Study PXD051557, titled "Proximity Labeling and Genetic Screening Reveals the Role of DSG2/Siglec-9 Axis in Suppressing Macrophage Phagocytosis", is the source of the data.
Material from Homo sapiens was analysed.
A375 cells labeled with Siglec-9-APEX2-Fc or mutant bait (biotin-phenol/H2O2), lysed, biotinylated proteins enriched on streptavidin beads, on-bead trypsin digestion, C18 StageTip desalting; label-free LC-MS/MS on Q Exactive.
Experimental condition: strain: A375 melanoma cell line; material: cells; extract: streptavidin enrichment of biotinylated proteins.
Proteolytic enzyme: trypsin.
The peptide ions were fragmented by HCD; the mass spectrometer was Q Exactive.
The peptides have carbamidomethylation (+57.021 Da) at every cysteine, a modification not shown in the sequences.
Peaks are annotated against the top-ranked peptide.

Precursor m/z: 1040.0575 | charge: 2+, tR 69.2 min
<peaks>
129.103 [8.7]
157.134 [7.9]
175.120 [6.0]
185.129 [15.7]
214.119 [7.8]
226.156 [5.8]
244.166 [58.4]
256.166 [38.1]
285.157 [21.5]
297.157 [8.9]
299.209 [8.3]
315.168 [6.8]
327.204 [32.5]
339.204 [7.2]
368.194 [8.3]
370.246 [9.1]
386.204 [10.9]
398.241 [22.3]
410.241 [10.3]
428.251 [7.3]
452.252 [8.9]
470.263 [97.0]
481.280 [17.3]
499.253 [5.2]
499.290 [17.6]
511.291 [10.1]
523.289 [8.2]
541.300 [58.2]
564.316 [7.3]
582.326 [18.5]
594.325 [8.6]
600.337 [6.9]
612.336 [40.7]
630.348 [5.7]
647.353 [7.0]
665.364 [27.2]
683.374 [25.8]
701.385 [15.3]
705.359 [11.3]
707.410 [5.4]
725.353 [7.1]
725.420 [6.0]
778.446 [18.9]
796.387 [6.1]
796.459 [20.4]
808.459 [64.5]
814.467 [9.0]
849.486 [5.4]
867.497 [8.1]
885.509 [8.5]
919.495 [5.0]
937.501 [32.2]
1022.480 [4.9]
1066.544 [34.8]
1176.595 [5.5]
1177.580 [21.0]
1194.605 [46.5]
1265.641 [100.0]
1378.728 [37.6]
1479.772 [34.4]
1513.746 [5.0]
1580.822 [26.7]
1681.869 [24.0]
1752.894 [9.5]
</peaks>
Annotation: 244.166 -> y2 | 470.263 -> y4 | 541.300 -> y5 | 612.336 -> y6 | 808.459 -> y8 | 937.501 -> y9 | 1066.544 -> y10 | 1194.605 -> y11 | 1265.641 -> y12 | 1378.728 -> y13 | 1479.772 -> y14 | 1580.822 -> y15 | 1681.869 -> y16 | 1752.894 -> y17 | 185.129 -> b2 | 256.166 -> b3 | 327.204 -> b4 | 398.241 -> b5 | 499.290 -> b6 | 600.337 -> b7 | 701.385 -> b8 | 814.467 -> b9 | 885.509 -> b10 | 129.103 -> y1-H2O | 226.156 -> y2-H2O | 452.252 -> y4-H2O | 523.289 -> y5-H2O | 594.325 -> y6-H2O | 919.495 -> y9-H2O | 1176.595 -> y11-H2O | 1177.580 -> y11-NH3 | 481.280 -> b6-H2O | 582.326 -> b7-H2O | 683.374 -> b8-H2O | 796.459 -> b9-H2O | 867.497 -> b10-H2O | 157.134 -> a2 | 299.209 -> a4 | 370.246 -> a5 | 214.119 -> internal AAA | 315.168 -> internal AAAT | 339.204 -> internal PVAA
Candidate peptides:
1. AIAAATTTLAQEEPVAAPEPK (99%)
Modified residues: none
Formula: C91H151N23O32
Monoisotopic mass: 2078.0895 Da
Mass error: +5.2 ppm
Explained intensity: 83%
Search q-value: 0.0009
Protein: Serine/arginine repetitive matrix protein 1 (SRRM1, Q8IYB3)
Organism: Homo sapiens
Measured neutral mass: 2078.100 Da
Order not shown by the fragments: A1-I2, P14-V15, P18-E19, P20-K21